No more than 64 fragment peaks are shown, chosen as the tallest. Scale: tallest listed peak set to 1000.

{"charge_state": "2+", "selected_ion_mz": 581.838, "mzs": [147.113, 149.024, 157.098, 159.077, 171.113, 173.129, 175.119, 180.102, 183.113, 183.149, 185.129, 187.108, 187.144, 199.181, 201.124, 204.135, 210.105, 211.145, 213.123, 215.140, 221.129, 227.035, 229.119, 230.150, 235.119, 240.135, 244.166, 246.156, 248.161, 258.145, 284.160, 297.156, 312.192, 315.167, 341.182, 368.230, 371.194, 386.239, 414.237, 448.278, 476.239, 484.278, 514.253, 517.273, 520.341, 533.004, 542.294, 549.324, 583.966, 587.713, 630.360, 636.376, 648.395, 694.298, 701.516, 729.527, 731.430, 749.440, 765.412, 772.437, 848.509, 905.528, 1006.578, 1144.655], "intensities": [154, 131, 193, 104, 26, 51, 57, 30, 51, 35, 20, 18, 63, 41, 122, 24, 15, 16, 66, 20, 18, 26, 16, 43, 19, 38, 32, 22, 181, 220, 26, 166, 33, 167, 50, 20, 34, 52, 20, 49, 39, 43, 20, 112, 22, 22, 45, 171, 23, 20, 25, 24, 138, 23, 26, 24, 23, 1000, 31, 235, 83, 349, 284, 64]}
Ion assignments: 147.113 y1 | 157.098 b2 | 159.077 int(TG) | 173.129 int(VT-CO) | 183.113 int(VT-H2O) | 187.144 int(IT-CO) | 201.124 int(VT) | 215.140 int(IT) | 230.150 a3 | 240.135 b3-H2O | 248.161 y2 | 258.145 b3 | 297.156 b4-H2O | 315.167 b4 | 386.239 a5 | 414.237 b5 | 448.278 y4 | 549.324 y5 | 648.395 y6 | 731.430 y7-H2O | 749.440 y7 | 848.509 y8 | 905.528 y9 | 1006.578 y10
ID: GVTGVTVTSITK (0.99)
Modifications: none
Calculated mass: 1161.6605 Da
Explained intensity: 70%
Bond coverage: 9 of 11
Observed mass: 1161.661 Da

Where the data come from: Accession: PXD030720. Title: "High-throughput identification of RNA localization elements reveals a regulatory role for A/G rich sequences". Organism: Mus musculus. Sample details: material: RNA pull-down eluate from differentiated neuronal cell lysate; extract: desthiobiotinylated RNA affinity purification. Proteolysis: trypsin. Recorded on Q Exactive HF. Peaks come from MaxQuant's processed lists, in which most multiply charged fragments are given as 1+.